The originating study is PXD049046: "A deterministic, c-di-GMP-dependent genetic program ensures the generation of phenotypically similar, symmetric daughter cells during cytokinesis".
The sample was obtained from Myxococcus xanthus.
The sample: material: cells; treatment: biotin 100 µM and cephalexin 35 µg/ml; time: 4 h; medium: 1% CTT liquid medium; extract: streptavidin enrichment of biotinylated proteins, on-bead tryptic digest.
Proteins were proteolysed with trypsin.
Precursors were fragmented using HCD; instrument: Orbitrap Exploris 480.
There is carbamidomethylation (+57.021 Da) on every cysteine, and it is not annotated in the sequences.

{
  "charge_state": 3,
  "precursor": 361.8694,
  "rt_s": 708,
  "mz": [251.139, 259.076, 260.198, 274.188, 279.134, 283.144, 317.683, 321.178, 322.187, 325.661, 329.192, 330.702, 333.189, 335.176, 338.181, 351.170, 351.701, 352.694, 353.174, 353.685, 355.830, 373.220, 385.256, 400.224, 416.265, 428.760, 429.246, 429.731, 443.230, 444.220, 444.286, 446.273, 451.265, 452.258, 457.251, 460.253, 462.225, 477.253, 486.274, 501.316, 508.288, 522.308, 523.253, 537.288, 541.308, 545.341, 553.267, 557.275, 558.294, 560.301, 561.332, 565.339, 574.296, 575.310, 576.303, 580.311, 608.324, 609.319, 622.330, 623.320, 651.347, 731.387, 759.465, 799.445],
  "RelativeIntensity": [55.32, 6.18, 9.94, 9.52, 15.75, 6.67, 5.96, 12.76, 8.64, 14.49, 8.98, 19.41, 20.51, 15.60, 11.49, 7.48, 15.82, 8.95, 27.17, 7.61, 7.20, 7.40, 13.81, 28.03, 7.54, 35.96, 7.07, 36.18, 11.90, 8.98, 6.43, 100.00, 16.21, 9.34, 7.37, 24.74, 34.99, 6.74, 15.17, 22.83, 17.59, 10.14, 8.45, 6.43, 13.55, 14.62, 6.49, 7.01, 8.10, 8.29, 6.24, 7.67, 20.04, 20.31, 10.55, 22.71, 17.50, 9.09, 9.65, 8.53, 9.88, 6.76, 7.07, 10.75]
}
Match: VANPHLAYAK
P(correct): 0.90
Elemental formula: C50H78N14O13 | Calculated mass: 1082.5873 Da | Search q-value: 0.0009 | Measured neutral mass: 1082.586 Da | Residues the ladder does not order: V1-A2, A7-K10
Matched peaks:
400.224 → y_7++
351.701 → y_6++
799.445 → y_7+
452.258 → y_4+
565.339 → y_5+
457.251 → y_8++